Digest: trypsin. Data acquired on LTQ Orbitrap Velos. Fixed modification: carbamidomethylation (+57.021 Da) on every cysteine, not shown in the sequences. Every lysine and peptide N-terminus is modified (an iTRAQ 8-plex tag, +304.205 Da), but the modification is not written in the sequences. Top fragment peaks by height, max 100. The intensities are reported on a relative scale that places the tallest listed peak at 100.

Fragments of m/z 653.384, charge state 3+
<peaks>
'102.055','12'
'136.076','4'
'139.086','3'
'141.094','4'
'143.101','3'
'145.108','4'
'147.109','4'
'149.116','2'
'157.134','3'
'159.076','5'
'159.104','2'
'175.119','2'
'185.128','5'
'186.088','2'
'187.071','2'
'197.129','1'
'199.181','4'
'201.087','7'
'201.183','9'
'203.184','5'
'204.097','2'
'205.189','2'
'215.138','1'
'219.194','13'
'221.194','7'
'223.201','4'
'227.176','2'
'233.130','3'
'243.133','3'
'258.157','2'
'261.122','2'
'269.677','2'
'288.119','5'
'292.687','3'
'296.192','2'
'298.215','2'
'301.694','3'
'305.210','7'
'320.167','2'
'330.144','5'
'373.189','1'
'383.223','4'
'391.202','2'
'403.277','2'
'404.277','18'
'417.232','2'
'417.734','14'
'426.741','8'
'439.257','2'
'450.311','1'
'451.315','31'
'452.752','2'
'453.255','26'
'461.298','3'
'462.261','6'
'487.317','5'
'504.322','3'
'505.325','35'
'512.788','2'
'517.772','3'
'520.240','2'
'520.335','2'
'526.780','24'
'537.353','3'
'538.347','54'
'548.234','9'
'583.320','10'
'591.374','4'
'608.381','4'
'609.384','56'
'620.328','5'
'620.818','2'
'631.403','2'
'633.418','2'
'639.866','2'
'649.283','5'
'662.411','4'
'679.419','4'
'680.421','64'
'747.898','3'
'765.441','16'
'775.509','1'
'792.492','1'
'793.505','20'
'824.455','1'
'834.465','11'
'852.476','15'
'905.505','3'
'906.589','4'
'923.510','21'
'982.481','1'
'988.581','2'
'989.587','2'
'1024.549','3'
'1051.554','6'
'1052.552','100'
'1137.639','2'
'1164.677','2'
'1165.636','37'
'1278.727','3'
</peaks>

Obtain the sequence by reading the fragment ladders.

Precursor m/z = 653.384, charge = 3+, neutral mass = 1957.130 Da.

Start at 19.018 (water plus a proton) and follow the y series from the C-terminus:
y1 451.315: +432.297 = K(+304.21)
y2 538.347: +87.032 = S
y3 609.384: +71.037 = A
y4 680.421: +71.037 = A
y5 793.505: +113.084 = L/I
y6 906.589: +113.084 = L/I
Difference between MH+ and the last y ion: 1051.55 = a gap that this step does not resolve

The b ions, taken from the N-terminus, build up from a proton (1.007):
b1 404.277: +403.270 = V with the terminal +304.21
b2 505.325: +101.048 = T
b4 765.441: +260.116 = maybe L/I + M(+15.99), or P + Y; order not shown
b5 852.476: +87.035 = S
b6 923.510: +71.034 = A
b7 1052.552: +129.042 = E
b8 1165.636: +113.084 = L/I
b9 1278.727: +113.091 = L/I

These steps get as far as VT{260.116}SAELLAASK, leaving the gaps open. Any L could be I.

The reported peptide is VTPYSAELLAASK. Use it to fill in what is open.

- PY: calculated 260.116, observed 260.116
Total: 1957.135 Da calculated, 1957.130 Da from the precursor.

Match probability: 99%
Ions assigned:
| m/z | ion |
|---|---|
| 102.055 | E immonium |
| 136.076 | Y immonium |
| 157.134 | LA-CO internal |
| 159.076 | SA internal |
| 185.128 | LA internal |
| 199.181 | LL-CO internal |
| 201.087 | AE internal |
| 215.138 | EL-CO internal |
| 227.176 | LL internal |
| 243.133 | EL internal |
| 261.122 | PY internal |
| 269.677 | y2^2 |
| 288.119 | SAE internal |
| 296.192 | y3-H2O^2 |
| 305.210 | cleaved tag |
| 404.277 | b1 |
| 451.315 | y1 |
| 487.317 | b2-H2O |
| 505.325 | b2 |
| 520.335 | y2-H2O |
| 538.347 | y2 |
| 548.234 | PYSAE internal |
| 591.374 | y3-H2O |
| 609.384 | y3 |
| 662.411 | y4-H2O |
| 680.421 | y4 |
| 765.441 | b4 |
| 793.505 | y5 |
| 834.465 | b5-H2O |
| 852.476 | b5 |
| 905.505 | b6-H2O |
| 906.589 | y6 |
| 923.510 | b6 |
| 1052.552 | b7 |
| 1137.639 | a8 |
| 1165.636 | b8 |
| 1278.727 | b9 |